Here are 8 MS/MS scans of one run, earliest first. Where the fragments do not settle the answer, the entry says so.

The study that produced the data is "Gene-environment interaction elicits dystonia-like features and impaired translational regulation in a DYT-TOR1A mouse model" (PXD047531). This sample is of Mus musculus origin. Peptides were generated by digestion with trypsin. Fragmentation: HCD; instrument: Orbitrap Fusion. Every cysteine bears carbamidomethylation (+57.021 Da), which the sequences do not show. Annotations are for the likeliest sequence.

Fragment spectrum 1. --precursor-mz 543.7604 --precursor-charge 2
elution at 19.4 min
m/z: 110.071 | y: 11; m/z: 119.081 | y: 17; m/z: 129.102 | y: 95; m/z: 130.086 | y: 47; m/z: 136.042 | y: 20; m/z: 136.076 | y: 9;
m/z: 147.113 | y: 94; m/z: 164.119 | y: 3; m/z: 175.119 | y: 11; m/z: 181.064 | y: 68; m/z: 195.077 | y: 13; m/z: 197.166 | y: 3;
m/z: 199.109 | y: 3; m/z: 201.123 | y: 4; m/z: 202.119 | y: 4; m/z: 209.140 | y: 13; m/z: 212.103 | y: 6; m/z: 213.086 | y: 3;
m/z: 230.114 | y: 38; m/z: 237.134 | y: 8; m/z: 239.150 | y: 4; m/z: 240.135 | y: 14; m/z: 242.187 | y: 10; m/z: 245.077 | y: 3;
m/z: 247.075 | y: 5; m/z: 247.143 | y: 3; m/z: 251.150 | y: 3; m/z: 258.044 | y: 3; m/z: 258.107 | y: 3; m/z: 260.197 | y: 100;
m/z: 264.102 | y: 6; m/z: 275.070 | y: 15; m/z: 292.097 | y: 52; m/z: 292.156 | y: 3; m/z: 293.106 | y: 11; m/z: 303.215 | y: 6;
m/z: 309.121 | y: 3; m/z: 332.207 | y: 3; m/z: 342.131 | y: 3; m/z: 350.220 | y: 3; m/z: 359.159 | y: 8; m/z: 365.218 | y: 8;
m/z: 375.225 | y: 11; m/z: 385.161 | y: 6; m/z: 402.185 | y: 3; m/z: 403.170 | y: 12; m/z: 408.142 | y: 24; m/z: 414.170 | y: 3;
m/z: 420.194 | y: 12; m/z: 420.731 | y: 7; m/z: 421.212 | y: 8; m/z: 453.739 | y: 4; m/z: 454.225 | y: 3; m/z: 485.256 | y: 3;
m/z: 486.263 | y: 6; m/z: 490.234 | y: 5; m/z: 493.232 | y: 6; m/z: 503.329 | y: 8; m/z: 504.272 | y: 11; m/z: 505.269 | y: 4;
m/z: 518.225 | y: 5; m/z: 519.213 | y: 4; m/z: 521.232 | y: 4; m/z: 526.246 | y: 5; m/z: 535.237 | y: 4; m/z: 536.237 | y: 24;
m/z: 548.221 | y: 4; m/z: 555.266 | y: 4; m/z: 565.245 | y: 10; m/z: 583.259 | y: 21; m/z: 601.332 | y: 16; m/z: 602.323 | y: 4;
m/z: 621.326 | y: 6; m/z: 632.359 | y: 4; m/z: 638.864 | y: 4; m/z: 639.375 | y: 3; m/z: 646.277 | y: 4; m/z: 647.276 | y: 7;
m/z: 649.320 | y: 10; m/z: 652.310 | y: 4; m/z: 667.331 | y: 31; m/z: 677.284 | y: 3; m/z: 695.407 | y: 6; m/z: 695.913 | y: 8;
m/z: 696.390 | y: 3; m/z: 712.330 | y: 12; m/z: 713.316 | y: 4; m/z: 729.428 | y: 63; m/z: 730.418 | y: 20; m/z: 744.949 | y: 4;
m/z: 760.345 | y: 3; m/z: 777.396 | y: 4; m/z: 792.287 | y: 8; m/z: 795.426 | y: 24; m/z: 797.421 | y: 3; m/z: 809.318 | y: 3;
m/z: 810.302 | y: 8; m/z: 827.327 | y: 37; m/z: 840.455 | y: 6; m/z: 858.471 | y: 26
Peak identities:
y1+ +K 147.11
y2+ +I 260.20
y3+ +D 375.23
y4+ +E 504.27
y5+ +Y 667.33
y6+ +K 795.43
b2+ +M[+31.9898]Q 292.10
b3+ +K 420.19
b4+ +Y 583.26
b6+ +ED 827.33
b6++ 414.17
y1-H2O+ 129.10
y1-NH3+ 130.09
y2-H2O+ 242.19
y4-H2O+ 486.26
y5-H2O+ 649.32
y7-NH3++ 453.74
b2-NH3+ 275.07
b3-H2O+ 402.19
b3-NH3+ 403.17
b4-H2O+ 565.25
b6-H2O+ 809.32
b6-NH3+ 810.30
a1+ 136.04
a2+ 264.10
internal ED 245.08
internal YED 408.14
internal KYE 421.21
internal KYED 536.24
immonium Y 136.08
Best hit: M[+31.9898]QKYEDIK (high, 90%)
Modifications: dioxidation on M1
Protein's organism: Mus musculus
Observed mass: 1085.506 Da

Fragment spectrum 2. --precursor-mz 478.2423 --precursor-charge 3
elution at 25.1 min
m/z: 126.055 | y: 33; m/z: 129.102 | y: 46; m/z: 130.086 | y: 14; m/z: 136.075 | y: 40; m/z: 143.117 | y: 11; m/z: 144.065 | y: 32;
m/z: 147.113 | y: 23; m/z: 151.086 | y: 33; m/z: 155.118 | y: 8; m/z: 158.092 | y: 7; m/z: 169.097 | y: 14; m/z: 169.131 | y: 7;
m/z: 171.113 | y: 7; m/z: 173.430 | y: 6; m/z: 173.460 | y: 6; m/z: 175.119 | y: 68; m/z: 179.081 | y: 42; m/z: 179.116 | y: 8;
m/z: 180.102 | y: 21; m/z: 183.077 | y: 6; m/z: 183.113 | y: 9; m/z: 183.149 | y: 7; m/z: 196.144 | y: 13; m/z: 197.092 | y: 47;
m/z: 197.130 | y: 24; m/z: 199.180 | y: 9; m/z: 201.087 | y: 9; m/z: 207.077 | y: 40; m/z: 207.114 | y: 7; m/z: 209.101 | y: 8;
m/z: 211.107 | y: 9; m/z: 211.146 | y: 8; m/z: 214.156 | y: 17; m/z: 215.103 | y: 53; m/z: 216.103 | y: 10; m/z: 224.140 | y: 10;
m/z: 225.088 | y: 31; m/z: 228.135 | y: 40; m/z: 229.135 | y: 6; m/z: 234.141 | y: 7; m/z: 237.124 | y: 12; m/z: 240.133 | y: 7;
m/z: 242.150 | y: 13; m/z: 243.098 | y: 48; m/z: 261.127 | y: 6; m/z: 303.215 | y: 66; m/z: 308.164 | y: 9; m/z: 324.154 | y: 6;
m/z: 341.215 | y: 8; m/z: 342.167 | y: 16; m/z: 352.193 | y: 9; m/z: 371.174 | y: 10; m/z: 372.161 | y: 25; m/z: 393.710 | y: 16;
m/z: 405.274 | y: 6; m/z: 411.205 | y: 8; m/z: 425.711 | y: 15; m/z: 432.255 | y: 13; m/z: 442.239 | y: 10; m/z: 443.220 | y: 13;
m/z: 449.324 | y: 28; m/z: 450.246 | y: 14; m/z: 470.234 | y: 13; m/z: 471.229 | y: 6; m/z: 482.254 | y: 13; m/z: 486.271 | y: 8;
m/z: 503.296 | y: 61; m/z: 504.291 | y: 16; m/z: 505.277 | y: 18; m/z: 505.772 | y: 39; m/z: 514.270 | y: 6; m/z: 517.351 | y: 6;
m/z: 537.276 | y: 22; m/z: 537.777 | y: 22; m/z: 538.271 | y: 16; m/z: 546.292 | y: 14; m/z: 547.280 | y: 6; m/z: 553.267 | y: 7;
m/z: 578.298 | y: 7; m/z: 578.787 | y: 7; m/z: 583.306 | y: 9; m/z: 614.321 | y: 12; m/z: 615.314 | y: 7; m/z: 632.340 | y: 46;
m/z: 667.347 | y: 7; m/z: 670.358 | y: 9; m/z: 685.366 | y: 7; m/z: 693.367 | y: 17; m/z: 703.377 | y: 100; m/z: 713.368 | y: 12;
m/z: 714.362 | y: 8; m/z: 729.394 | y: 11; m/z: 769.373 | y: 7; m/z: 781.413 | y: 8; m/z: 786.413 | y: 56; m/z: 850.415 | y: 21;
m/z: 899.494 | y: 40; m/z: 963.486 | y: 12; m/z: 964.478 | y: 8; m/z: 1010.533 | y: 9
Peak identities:
y1+ +R 175.12
y2+ +K 303.22
y3+ +E 432.26
y4+ +A 503.30
y5+ +E 632.34
y6+ +A 703.38
y6++ 352.19
y7+ +M[+15.9949] 850.42
y7++ 425.71
y8+ +L 963.49
y8++ 482.25
b2+ +[+42.0106]-EA 243.10
b3+ +V 342.17
b5+ +QL 583.31
y1-NH3+ 158.09
y4-NH3+ 486.27
y5-H2O+ 614.32
y5-NH3+ 615.31
y5-NH3++ 308.16
y6-H2O+ 685.37
y7-CH4SO+ 786.41
y7-CH4SO++ 393.71
y8-CH4SO+ 899.49
y9-H2O++ 537.28
b2-H2O+ 225.09
b3-H2O+ 324.15
a1+ 144.07
a2+ 215.10
y9-H2O++ isotope 537.78
Best hit: [+42.0106]-EAVQLM[+15.9949]AEAEKR (moderate, 80%); else another sequence or form (very low, 20%)
Observed mass: 1431.705 Da

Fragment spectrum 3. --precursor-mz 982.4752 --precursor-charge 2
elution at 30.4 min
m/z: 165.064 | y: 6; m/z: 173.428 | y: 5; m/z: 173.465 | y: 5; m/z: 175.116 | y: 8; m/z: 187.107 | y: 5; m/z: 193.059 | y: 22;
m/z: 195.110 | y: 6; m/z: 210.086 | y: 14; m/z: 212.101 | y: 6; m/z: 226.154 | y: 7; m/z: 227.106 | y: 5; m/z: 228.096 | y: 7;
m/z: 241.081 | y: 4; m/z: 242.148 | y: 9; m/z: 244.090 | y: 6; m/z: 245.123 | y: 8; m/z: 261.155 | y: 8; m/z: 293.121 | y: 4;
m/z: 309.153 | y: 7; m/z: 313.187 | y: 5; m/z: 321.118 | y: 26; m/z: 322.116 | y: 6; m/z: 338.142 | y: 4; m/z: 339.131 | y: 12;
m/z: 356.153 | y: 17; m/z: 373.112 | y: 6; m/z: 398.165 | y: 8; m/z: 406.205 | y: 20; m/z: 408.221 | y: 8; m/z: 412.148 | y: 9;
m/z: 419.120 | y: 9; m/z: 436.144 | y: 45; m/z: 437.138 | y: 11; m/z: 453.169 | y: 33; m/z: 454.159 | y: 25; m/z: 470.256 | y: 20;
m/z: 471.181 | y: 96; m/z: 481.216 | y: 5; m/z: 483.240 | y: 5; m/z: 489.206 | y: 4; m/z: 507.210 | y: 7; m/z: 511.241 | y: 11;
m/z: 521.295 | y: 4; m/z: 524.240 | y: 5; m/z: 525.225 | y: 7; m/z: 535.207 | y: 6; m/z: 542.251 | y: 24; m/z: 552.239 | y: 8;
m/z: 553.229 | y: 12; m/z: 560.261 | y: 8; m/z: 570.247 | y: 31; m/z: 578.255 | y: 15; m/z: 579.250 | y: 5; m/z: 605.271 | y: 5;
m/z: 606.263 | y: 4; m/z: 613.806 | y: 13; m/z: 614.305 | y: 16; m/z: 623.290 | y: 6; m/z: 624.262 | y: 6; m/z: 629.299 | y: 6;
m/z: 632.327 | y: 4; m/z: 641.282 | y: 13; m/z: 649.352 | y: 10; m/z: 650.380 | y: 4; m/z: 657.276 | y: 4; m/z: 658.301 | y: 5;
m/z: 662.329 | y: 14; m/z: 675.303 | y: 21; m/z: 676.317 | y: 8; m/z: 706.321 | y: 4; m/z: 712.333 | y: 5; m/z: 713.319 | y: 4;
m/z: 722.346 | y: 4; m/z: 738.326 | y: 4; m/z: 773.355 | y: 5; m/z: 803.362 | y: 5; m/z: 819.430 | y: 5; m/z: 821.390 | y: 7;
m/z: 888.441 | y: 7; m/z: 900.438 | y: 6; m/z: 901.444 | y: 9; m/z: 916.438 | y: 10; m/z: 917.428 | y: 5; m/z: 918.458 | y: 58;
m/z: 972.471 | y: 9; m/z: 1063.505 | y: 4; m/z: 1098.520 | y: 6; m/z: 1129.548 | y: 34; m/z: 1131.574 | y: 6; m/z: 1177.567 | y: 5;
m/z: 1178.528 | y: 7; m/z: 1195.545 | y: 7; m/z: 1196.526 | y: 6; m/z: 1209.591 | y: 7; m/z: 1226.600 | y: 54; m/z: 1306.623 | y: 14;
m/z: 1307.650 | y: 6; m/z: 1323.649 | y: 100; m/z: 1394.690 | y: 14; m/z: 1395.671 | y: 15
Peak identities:
y2+ +NK 261.16
y3+ +F 408.22
y4+ +I 521.30
y5+ +Q 649.35
y8+ +PGD 918.46
y10+ +PN 1129.55
y11+ +P 1226.60
y11++ 613.81
y12+ +P 1323.65
y12++ 662.33
y13+ +A 1394.69
b2+ +[+42.0106]-QG 228.10
b3+ +Q 356.15
b4+ +D 471.18
b5+ +V 570.25
b6+ +A 641.28
b7+ +P 738.33
y5-NH3+ 632.33
y8-H2O+ 900.44
y8-NH3+ 901.44
y11-NH3+ 1209.59
y12-NH3+ 1306.62
y17-H2O++ 888.44
b2-H2O+ 210.09
b3-H2O+ 338.14
b3-NH3+ 339.13
b4-H2O+ 453.17
b4-NH3+ 454.16
b5-H2O+ 552.24
b5-NH3+ 553.23
b6-NH3+ 624.26
a5+ 542.25
internal PP 195.11
internal PN 212.10
internal QI 242.15
internal QD 244.09
internal PPN 309.15
internal PGDQ 398.17
internal PPPN 406.21
internal PPNPGD 578.26
y11++ isotope 614.31
Best hit: [+42.0106]-QGQDVAPPPNPGDQIFNK (moderate, 75%); else another sequence or form (very low, 25%)
Observed mass: 1962.936 Da

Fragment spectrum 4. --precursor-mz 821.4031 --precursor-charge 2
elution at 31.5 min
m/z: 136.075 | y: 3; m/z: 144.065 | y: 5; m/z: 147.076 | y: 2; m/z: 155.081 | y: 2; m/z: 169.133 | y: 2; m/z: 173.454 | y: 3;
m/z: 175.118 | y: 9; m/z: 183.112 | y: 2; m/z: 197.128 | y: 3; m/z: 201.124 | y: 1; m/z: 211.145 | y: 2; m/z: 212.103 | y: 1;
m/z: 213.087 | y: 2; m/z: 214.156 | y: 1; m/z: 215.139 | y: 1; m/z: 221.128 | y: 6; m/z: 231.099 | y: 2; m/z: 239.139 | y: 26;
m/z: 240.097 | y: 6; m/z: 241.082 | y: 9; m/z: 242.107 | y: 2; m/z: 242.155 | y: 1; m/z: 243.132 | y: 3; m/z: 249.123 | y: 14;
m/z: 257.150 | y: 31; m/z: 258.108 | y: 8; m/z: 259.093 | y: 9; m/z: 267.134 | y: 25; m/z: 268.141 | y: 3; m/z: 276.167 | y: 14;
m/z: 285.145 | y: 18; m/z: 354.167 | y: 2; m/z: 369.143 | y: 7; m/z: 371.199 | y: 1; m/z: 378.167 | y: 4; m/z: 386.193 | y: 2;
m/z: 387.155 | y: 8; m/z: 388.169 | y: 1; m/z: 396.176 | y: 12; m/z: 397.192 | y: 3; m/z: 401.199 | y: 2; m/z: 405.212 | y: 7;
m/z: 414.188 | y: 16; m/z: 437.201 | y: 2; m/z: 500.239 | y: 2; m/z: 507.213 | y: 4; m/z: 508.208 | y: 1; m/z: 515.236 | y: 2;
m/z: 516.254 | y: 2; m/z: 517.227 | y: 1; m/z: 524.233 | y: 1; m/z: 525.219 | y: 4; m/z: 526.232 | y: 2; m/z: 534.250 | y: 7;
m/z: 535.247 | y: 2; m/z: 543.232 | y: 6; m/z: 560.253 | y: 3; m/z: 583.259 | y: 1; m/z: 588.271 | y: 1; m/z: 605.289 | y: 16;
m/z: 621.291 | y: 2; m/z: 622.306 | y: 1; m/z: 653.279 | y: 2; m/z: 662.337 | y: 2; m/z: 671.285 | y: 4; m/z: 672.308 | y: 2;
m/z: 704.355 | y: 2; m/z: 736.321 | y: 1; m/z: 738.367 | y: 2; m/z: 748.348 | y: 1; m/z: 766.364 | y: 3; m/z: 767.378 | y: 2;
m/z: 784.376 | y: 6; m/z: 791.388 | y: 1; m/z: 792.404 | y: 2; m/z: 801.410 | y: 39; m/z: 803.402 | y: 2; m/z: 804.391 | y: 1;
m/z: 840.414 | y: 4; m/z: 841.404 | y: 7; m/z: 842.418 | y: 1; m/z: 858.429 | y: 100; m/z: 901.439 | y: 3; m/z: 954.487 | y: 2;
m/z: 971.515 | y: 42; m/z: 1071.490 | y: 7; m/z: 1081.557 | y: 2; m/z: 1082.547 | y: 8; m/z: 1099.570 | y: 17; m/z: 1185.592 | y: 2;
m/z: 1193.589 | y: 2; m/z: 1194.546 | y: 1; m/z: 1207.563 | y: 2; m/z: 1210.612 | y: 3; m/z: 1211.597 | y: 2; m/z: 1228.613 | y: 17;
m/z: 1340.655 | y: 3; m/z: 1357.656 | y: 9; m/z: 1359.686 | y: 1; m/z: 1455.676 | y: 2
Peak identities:
y1+ +R 175.12
y2+ +T 276.17
y3+ +E 405.21
y4+ +E 534.25
y5+ +A 605.29
y6+ +V 704.36
y7+ +P 801.41
y8+ +G 858.43
y9+ +L 971.52
y10+ +Q 1099.57
y11+ +E 1228.61
y12+ +E 1357.66
b2+ +[+42.0106]-EL 285.15
b3+ +E 414.19
b4+ +E 543.23
b5+ +Q 671.29
b6+ +L 784.38
b7+ +G 841.40
y4-NH3+ 517.23
y5-NH3+ 588.27
y8-H2O+ 840.41
y9-NH3+ 954.49
y10-H2O+ 1081.56
y10-NH3+ 1082.55
y11-H2O+ 1210.61
y11-NH3+ 1211.60
b2-H2O+ 267.13
b3-H2O+ 396.18
b4-H2O+ 525.22
b5-H2O+ 653.28
b6-H2O+ 766.36
a1+ 144.07
a2+ 257.15
a3+ 386.19
a4+ 515.24
internal GP 155.08
internal PV-CO 169.13
internal PV 197.13
internal ET-H2O 213.09
internal LE-CO 215.14
internal ET 231.10
internal EQ-H2O 240.10
internal EE-H2O 241.08
internal LE 243.13
internal EQ 258.11
internal EE 259.09
internal LEEQ 500.24
Best hit: [+42.0106]-ELEEQLGPVAEETR (moderate, 70%); else another sequence or form (very low, 30%)
Observed mass: 1640.792 Da

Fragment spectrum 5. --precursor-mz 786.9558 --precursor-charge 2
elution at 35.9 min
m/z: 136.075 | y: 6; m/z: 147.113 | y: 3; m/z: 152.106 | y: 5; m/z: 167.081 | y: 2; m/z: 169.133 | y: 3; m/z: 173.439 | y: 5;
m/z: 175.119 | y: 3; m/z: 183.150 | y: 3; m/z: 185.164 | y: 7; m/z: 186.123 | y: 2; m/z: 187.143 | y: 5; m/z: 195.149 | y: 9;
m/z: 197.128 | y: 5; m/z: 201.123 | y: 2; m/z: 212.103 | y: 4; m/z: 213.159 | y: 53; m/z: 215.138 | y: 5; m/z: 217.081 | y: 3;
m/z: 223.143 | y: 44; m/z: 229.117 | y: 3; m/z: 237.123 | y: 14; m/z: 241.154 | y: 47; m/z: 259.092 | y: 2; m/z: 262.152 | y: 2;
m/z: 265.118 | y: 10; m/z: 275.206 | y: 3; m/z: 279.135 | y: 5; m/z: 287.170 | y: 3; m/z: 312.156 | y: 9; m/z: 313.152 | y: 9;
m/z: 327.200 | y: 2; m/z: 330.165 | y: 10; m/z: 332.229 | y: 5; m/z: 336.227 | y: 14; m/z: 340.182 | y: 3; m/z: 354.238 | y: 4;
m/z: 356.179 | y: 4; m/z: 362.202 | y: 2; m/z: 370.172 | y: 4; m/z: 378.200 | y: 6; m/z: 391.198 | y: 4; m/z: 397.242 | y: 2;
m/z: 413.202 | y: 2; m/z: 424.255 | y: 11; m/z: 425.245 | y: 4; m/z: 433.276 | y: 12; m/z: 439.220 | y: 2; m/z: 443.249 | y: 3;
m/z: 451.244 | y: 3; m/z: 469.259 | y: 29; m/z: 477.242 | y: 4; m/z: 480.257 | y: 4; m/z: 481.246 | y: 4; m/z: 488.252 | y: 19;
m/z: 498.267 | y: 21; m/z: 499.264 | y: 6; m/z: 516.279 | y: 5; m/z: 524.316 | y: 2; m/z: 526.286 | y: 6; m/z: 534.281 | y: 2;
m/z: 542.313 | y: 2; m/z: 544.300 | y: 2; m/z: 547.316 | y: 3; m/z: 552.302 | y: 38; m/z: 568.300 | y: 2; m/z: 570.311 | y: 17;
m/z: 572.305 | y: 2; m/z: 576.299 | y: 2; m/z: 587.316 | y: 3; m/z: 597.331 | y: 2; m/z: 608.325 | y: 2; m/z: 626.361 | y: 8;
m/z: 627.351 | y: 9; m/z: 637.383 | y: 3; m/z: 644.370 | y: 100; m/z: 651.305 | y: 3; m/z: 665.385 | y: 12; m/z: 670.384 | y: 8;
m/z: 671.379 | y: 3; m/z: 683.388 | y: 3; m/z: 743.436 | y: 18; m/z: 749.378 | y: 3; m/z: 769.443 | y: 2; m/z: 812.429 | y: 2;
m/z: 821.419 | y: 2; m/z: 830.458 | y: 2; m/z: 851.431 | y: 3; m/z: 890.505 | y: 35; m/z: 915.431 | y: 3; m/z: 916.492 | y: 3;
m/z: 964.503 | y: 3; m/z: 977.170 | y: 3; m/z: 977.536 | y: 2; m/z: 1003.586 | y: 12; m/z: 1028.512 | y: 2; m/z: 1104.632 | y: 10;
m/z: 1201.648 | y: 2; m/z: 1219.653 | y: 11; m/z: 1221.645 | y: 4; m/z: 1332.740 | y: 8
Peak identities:
y1+ +K 147.11
y2+ +K 275.21
y3+ +G 332.23
y4+ +T 433.28
y5+ +N 547.32
y6+ +P 644.37
y7+ +V 743.44
y8+ +F 890.51
y9+ +I 1003.59
y10+ +T 1104.63
y11+ +D 1219.65
y12+ +L 1332.74
b2+ +[+26.0157]-LT 241.15
b3+ +L 354.24
b4+ +D 469.26
b5+ +T 570.31
b6+ +I 683.39
b7+ +F 830.46
y6-H2O+ 626.36
y6-NH3+ 627.35
y10-NH3++ 544.30
y11-H2O+ 1201.65
b2-H2O+ 223.14
b3-H2O+ 336.23
b4-H2O+ 451.24
b5-H2O+ 552.30
b6-H2O+ 665.39
a2+ 213.16
a5+ 542.31
internal VP-CO 169.13
internal GK 186.12
internal TL-CO 187.14
internal VP 197.13
internal LD-CO 201.12
internal PN 212.10
internal TL 215.14
internal DT 217.08
internal LD 229.12
internal TGK 287.17
internal TLD-H2O 312.16
internal TLD 330.17
internal TIF 362.20
internal PNTG 370.17
internal LDTI 443.25
internal PNTGK 498.27
Best hit: [+26.0157]-LTLDTIFVPNTGKK (high, 90%)
Modifications: an acetaldehyde adduct on the N-terminus
Protein's organism: Mus musculus
Observed mass: 1571.897 Da

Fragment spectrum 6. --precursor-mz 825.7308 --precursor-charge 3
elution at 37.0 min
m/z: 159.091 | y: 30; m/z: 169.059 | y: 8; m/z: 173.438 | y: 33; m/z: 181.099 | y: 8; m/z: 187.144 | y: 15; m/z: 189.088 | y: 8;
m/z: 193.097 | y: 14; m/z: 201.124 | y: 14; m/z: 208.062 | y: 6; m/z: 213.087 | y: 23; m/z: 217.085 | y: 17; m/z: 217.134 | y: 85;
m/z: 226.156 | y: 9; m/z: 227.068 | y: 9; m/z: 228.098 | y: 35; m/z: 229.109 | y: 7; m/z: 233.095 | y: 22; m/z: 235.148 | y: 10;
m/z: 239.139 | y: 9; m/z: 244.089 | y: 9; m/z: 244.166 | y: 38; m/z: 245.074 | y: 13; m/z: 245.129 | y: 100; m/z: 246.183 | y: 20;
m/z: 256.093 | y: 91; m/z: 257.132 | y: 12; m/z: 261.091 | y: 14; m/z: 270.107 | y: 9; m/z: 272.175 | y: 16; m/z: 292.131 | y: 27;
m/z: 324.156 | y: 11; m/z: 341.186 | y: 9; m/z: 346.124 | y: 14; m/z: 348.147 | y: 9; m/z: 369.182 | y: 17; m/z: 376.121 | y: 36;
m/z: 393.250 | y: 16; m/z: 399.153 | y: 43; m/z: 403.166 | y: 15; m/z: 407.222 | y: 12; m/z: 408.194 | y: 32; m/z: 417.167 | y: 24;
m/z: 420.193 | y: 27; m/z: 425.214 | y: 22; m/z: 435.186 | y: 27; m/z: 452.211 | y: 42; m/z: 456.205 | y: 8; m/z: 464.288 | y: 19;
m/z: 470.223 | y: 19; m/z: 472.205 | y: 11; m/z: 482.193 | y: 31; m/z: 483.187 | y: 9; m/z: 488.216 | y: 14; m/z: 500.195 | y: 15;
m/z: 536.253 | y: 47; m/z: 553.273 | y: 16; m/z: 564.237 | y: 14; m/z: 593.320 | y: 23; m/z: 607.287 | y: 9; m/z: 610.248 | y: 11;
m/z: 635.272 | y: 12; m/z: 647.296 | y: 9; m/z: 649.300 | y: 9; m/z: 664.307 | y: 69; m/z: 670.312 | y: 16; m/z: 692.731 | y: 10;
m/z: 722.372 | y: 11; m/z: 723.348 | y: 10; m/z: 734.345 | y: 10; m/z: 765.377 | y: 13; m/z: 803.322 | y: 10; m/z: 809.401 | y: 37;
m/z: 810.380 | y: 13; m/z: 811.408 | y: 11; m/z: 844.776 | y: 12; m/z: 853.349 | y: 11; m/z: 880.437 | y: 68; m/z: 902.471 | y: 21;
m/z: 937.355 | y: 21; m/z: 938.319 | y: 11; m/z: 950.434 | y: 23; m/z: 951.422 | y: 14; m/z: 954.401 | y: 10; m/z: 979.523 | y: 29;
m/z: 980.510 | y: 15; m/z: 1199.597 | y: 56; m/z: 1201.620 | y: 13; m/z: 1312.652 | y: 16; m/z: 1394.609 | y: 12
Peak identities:
y2+ +VK 246.18
y3+ +F 393.25
y4+ +A 464.29
y5+ +E 593.32
y6+ +E 722.37
y7+ +S 809.40
y8+ +A 880.44
y9+ +V 979.52
y11+ +GY 1199.60
y12+ +I 1312.65
b2+ +[+26.0157]-AF 245.13
b3+ +Y 408.19
b4+ +Q 536.25
b5+ +Q 664.31
a2+ 217.13
internal SEE 346.12
internal PDAD 399.15
Best hit: [+26.0157]-AFYQQPDADTIGYVASEEAFVK (high, 90%)
Modifications: an acetaldehyde adduct on the N-terminus
Protein's organism: Mus musculus
Observed mass: 2474.171 Da

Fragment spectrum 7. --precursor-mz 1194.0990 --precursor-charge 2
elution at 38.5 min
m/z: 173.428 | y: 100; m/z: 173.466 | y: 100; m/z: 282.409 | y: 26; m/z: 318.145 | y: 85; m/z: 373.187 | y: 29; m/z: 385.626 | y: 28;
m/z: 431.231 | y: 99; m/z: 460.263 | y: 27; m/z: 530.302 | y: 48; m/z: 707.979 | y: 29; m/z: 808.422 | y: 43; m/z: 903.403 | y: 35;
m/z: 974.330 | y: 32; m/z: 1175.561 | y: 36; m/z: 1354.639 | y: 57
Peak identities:
b3+ +[+26.0157]-YGA 318.15
b4+ +L 431.23
b5+ +V 530.30
internal VIC 373.19
Best hit: [+26.0157]-YGALVICETPEQIANLEEVGR (low, 40%); else another sequence or form (low, 60%)
Observed mass: 2386.183 Da

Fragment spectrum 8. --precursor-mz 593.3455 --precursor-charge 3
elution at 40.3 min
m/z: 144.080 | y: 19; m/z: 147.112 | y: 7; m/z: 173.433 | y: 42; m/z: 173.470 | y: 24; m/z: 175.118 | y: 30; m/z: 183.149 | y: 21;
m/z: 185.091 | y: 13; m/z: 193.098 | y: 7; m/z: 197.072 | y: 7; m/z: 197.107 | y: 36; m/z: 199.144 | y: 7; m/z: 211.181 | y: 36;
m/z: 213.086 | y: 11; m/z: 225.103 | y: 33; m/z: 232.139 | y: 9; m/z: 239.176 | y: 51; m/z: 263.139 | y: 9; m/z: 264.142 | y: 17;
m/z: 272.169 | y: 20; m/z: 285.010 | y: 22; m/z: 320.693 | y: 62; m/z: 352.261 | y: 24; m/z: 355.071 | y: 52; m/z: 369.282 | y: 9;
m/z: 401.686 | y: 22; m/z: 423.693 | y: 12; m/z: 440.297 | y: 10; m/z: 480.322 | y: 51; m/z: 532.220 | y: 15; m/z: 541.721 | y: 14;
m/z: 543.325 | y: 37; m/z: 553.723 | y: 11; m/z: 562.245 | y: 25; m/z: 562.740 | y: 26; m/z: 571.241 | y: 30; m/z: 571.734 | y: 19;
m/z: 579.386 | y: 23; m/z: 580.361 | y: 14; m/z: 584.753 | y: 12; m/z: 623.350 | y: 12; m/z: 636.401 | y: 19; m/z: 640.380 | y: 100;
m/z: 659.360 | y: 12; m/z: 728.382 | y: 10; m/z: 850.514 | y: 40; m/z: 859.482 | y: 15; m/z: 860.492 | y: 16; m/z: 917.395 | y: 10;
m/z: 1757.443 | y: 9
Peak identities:
y1+ +R 175.12
y2+ +G 232.14
y5+ +PTI 543.33
y5++ 272.17
y6+ +P 640.38
y6++ 320.69
y8+ +PL 850.51
b2+ +[+26.0157]-VL 239.18
b3+ +I 352.26
b4+ +Q 480.32
b5+ +V 579.39
b6+ +G 636.40
y6-NH3+ 623.35
a2+ 211.18
Best hit: [+26.0157]-VLIQVGYEPLPPTIGR (high, 90%)
Modifications: an acetaldehyde adduct on the N-terminus
Protein's organism: Mus musculus
Observed mass: 1777.015 Da